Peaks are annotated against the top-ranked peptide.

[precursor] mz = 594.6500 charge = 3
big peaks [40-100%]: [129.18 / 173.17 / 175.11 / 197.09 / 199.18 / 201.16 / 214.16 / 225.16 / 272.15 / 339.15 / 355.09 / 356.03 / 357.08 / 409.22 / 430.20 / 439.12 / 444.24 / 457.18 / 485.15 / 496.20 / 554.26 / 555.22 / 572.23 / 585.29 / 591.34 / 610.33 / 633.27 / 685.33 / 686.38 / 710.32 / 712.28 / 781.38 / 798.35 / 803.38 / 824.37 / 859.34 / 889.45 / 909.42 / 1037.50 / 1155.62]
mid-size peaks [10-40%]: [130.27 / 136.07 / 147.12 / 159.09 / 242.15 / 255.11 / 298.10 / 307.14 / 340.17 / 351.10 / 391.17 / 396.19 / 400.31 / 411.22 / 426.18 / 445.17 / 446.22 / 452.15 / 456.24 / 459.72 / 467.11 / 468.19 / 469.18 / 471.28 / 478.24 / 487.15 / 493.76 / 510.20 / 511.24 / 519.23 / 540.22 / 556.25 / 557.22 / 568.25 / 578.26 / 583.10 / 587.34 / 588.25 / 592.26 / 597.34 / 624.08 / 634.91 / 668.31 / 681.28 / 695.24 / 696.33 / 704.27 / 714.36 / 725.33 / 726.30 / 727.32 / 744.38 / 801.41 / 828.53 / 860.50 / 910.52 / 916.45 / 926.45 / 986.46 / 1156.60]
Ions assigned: y1 147.12 | y2 307.14 | y3 444.24 | y4 572.23 | y5 685.33 | y6 798.35 | y7 926.45 | y9 1155.62 | y9²⁺ 578.26 | y10²⁺ 634.91 | y12²⁺ 714.36 | b2 242.15 | y3-H2O 426.18 | y5-NH3 668.31 | a2 214.16 | y3 M+1 445.17 | y5 M+1 686.38 | y9 M+1 1156.60
Top candidate: QLNASLTQQLIQHC(cam)K [almost certain]
Mods: carbamidomethylation on C14
Chemical formula: C75H128N24O24S
Calculated mass: 1780.9254 Da
Precursor mass error: +1.6 ppm
Bonds covered: 11 of 14
Source protein: Phthiocerol/phthiodiolone dimycocerosyl transferase (Tery_3214, Q10ZJ1)
Organism: Trichodesmium erythraeum
Neutral mass: 1780.928 Da

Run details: The sample was taken from Trichodesmium erythraeum IMS101. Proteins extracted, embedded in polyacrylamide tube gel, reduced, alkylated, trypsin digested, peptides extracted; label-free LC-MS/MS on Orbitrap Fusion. The digesting enzyme was trypsin. The mass spectrometer used for acquisition was Orbitrap Fusion. Low-resolution MS/MS; allow 0.5 m/z on fragment masses.